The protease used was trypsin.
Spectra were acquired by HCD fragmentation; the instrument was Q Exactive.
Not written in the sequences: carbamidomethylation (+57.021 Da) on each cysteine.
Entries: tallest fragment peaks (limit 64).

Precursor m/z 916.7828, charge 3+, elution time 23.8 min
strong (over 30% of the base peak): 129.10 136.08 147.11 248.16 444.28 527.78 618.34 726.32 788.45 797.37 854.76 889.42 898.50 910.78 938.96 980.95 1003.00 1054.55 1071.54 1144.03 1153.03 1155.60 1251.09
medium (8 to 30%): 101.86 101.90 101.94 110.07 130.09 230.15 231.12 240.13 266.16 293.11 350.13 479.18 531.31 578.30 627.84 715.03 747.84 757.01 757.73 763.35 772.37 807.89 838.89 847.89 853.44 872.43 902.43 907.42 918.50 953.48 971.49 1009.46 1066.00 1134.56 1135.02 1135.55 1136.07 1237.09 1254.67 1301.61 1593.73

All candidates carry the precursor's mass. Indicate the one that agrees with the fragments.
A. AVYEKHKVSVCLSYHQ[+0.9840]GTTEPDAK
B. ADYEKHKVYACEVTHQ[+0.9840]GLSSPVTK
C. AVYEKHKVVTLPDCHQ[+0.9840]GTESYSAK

Select B (ADYEKHKVYACEVTHQ[+0.9840]GLSSPVTK).

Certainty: 90%
Annotation: 110.07 H immonium, 129.10 y1-H2O, 130.09 y1-NH3, 136.08 Y immonium, 147.11 y1, 230.15 y2-H2O, 248.16 y2, 266.16 y5^2+, 293.11 internal-YE, 350.13 b3, 444.28 y4, 479.18 b4, 527.78 y10^2+, 531.31 y5, 578.30 y11^2+, 618.34 y6, 627.84 y12^2+, 726.32 b6-H2O, 747.84 b12^2+, 772.37 y14^2+, 788.45 y8, 797.37 b13^2+, 807.89 y15^2+, 838.89 b14-H2O^2+, 847.89 b14^2+, 854.76 y22^3+, 872.43 b7, 889.42 y16^2+, 907.42 b15-H2O^2+, 910.78 precursor-H2O^3+, 938.96 y17^2+, 953.48 b8-H2O, 971.49 b8, 980.95 b16^2+, 1003.00 y18^2+, 1009.46 b17^2+, 1054.55 y10, 1066.00 b18^2+, 1071.54 y19^2+, 1134.56 b9, 1144.03 b20-H2O^2+, 1153.03 b20^2+, 1155.60 y11, 1251.09 b22^2+, 1254.67 y12, 1301.61 b23^2+, 1593.73 b13